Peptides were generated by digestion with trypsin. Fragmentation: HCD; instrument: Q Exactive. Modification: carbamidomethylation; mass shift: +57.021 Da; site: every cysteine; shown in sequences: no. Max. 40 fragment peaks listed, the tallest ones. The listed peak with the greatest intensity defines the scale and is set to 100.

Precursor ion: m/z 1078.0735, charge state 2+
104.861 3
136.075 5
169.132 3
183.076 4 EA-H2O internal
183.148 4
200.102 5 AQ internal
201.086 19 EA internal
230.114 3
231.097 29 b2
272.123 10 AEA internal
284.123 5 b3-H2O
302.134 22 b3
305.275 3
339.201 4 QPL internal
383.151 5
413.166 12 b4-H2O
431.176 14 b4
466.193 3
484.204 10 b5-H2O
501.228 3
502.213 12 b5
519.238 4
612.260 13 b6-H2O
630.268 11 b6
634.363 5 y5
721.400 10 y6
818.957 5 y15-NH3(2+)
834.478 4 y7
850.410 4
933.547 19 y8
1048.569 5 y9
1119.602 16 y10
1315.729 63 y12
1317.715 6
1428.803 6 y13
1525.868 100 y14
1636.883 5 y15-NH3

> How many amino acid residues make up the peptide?
20 residues in total.

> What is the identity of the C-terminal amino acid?
R (arginine).

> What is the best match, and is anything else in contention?
TEAEAQPLPVADVLSFLQAR, 0.99

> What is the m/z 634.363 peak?
m/z 634.363 represents y5, namely the last 5 residues (FLQAR), charge 1+.